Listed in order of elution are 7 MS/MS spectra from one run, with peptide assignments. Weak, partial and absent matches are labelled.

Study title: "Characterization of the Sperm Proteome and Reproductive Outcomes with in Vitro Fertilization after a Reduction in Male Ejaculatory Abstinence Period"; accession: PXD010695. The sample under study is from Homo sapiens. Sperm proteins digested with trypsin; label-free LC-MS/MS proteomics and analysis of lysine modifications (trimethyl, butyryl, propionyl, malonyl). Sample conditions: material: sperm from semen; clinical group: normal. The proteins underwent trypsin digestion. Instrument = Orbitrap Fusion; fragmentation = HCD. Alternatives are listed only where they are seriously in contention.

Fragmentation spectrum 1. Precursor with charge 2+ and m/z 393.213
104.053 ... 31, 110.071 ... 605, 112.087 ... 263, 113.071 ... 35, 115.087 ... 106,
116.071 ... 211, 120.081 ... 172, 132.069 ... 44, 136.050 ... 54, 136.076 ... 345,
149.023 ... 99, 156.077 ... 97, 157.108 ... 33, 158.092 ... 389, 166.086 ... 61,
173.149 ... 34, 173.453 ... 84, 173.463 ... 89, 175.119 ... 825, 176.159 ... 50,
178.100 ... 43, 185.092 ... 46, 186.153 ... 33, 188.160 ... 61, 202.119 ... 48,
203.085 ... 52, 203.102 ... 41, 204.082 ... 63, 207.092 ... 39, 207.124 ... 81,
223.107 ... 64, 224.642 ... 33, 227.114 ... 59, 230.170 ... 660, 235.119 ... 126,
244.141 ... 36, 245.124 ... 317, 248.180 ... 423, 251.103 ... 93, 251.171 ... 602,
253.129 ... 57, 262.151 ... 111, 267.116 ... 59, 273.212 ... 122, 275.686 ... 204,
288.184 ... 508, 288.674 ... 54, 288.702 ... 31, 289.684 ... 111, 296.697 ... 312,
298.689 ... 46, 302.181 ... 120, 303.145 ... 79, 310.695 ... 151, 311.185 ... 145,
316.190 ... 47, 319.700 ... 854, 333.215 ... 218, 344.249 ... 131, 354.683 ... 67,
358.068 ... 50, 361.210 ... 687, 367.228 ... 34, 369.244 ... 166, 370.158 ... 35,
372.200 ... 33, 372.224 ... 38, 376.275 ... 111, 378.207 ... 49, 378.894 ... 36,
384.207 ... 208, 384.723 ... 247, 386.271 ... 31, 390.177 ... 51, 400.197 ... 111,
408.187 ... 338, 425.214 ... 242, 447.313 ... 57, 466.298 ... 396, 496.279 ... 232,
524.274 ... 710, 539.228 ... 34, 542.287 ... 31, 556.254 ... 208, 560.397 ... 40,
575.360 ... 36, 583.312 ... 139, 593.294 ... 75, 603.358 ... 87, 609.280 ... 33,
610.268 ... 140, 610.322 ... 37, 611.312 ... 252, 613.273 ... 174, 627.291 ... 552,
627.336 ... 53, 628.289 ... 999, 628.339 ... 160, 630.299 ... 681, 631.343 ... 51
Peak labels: none
Peptide call: unidentified

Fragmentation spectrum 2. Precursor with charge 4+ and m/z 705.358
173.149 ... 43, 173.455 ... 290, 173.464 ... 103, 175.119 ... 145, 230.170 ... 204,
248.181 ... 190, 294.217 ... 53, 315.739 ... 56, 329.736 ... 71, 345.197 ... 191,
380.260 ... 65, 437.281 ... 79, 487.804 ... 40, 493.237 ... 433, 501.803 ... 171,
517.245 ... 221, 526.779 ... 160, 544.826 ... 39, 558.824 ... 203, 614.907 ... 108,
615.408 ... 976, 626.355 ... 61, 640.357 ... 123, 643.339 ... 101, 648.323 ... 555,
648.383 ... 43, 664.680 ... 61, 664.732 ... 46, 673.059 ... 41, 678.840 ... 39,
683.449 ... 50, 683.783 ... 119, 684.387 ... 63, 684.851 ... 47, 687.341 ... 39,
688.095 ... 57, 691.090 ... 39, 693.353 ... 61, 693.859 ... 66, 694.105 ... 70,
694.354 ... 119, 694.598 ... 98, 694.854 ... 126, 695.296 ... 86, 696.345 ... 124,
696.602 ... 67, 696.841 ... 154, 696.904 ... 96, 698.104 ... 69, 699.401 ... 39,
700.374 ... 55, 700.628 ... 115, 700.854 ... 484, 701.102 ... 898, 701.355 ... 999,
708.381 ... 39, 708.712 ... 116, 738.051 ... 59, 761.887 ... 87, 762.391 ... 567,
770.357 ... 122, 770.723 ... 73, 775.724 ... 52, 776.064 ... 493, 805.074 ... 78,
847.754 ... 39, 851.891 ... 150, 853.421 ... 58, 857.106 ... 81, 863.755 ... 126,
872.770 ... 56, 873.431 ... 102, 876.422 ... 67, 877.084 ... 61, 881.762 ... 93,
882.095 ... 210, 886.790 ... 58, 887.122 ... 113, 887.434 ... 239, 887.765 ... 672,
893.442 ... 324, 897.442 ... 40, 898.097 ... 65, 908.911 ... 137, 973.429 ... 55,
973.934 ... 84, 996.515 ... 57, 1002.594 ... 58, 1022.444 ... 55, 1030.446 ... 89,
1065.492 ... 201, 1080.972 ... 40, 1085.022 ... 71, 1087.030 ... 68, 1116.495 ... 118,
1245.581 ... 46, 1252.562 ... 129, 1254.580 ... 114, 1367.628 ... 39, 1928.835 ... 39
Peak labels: none
Peptide call: unidentified

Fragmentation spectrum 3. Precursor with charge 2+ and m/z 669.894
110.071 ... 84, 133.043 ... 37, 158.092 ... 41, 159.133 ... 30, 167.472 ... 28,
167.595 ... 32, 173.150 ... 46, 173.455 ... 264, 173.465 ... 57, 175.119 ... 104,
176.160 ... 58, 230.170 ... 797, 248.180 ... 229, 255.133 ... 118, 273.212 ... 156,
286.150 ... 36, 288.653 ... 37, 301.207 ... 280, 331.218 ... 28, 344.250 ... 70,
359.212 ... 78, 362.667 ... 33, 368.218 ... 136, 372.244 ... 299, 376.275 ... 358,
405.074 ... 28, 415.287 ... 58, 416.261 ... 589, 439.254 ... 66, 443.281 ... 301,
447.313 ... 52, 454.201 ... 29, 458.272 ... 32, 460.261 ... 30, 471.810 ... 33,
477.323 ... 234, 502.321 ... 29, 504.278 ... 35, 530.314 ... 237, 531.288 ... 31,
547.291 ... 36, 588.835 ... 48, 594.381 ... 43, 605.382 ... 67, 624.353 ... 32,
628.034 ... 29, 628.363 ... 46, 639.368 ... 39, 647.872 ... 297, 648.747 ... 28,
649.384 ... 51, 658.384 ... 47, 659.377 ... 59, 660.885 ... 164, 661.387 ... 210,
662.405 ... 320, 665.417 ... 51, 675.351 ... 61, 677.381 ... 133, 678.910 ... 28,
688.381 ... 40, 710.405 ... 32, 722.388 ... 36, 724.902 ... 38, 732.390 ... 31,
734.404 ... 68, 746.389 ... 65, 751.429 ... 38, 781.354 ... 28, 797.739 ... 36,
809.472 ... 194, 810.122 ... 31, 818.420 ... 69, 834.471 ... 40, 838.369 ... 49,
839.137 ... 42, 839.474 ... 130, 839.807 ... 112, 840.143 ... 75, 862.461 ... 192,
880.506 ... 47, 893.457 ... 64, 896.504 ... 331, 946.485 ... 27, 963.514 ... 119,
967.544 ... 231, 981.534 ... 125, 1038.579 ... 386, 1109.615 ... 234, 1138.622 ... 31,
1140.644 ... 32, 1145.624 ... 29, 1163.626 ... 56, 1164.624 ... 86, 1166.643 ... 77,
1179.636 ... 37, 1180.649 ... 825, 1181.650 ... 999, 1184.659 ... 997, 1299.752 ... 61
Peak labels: [(175.12, "y1 +R"), (331.22, "y2 +R"), (662.41, "y5 +FAI"), (896.50, "y7 +YA"), (967.54, "y8 +A"), (1038.58, "y9 +A"), (301.21, "b1 +(tmt)-A"), (372.24, "b2 +A"), (443.28, "b3 +A"), (677.38, "b5 +YA"), (158.09, "y1-NH3"), (659.38, "b5-H2O"), (273.21, "a1"), (344.25, "a2"), (415.29, "a3"), (649.38, "a5"), (660.89, "precursor-H2O 2+"), (661.39, "precursor-NH3 2+"), (230.17, "tag ion")]
Peptide call: (tmt)-AAAYAFAIRR - 25%

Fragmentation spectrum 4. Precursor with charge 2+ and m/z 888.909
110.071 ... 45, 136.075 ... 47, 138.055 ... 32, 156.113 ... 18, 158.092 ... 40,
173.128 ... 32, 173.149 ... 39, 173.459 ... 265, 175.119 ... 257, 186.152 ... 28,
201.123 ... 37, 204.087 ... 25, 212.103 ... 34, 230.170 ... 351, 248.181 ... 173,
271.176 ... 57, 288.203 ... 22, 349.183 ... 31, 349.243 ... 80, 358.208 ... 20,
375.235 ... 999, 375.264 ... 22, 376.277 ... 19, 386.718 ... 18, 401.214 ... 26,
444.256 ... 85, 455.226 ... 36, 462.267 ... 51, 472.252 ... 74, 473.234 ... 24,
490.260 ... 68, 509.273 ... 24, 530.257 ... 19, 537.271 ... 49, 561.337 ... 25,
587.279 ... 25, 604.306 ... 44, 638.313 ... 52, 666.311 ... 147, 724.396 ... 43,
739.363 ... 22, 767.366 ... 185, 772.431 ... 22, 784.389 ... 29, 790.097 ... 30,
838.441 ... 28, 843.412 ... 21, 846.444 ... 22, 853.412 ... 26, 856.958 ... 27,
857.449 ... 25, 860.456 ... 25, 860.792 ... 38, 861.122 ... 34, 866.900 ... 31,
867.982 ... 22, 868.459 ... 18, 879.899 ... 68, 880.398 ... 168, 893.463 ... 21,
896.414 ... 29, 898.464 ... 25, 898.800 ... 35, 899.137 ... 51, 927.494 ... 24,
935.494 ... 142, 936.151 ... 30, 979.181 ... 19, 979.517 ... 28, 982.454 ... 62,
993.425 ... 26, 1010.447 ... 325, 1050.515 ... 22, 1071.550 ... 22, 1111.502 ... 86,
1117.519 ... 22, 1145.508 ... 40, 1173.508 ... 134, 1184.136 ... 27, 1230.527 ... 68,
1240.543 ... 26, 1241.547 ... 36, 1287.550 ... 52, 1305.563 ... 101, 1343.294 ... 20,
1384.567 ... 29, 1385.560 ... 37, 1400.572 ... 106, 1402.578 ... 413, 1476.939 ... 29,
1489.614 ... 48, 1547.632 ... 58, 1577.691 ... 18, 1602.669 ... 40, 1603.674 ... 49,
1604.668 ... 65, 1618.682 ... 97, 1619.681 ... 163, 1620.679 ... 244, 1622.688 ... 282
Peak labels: none
Peptide call: no confident match

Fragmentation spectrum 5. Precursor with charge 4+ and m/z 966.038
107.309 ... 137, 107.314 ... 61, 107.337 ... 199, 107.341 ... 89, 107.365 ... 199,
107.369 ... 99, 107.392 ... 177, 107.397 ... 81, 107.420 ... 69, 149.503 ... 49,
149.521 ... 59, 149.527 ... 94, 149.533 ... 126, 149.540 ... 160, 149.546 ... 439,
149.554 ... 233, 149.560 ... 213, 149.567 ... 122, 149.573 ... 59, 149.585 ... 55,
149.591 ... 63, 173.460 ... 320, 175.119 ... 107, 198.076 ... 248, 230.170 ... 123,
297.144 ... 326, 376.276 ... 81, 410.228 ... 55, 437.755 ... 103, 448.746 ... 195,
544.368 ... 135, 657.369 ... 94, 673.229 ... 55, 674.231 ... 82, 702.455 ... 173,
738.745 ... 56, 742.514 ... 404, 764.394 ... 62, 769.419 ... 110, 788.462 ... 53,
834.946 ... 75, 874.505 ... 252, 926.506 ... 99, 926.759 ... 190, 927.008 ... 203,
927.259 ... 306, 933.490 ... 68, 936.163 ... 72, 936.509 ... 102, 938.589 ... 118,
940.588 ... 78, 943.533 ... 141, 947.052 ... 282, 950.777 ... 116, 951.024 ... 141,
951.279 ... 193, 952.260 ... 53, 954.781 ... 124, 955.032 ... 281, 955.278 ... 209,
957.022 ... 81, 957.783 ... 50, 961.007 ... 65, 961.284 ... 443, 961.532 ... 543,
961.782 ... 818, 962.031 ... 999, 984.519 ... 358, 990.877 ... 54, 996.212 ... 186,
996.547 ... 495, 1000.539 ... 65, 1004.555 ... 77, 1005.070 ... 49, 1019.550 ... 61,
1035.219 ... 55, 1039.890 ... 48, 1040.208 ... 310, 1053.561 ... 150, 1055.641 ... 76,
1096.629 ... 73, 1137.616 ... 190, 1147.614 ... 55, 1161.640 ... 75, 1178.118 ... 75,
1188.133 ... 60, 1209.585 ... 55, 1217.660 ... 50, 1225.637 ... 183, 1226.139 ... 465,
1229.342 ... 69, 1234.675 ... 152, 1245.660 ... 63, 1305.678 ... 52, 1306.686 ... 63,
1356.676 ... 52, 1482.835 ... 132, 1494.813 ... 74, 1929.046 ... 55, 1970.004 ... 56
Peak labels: none
Peptide call: unassigned

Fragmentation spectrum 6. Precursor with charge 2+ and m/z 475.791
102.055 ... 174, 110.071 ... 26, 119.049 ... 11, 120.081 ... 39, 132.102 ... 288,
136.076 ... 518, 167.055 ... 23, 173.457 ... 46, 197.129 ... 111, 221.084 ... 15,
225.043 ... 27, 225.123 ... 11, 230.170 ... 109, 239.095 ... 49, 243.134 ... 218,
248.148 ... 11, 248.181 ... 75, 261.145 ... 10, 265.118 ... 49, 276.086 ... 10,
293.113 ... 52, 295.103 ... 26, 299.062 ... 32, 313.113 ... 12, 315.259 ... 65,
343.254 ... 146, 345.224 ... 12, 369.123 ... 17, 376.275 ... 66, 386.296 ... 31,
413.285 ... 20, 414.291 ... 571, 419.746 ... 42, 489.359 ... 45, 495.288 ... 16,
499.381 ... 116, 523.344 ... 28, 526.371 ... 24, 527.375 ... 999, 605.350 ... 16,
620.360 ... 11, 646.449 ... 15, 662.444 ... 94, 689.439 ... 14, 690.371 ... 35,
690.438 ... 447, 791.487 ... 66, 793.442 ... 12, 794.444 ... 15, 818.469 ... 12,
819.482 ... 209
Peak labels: none
Peptide call: none found

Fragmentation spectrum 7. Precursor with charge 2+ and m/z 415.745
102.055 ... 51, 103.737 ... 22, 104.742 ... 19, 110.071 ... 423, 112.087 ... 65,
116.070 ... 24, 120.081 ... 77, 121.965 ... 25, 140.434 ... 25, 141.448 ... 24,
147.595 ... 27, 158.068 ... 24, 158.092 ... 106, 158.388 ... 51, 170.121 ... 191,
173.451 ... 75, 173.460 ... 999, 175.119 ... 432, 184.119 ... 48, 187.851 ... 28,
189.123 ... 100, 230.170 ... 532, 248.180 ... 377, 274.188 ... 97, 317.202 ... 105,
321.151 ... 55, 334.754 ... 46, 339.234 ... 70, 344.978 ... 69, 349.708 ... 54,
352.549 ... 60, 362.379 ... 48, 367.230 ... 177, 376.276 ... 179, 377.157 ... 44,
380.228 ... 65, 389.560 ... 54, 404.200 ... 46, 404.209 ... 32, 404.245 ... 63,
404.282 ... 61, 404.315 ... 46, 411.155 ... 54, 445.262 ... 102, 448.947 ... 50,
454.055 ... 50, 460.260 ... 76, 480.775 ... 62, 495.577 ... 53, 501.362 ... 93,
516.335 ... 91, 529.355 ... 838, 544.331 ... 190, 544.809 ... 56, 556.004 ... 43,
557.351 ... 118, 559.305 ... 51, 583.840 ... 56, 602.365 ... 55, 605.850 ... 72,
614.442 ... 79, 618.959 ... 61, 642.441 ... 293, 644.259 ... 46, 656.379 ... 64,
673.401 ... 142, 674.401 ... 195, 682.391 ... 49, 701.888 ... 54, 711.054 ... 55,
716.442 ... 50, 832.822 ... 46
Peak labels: none
Peptide call: unknown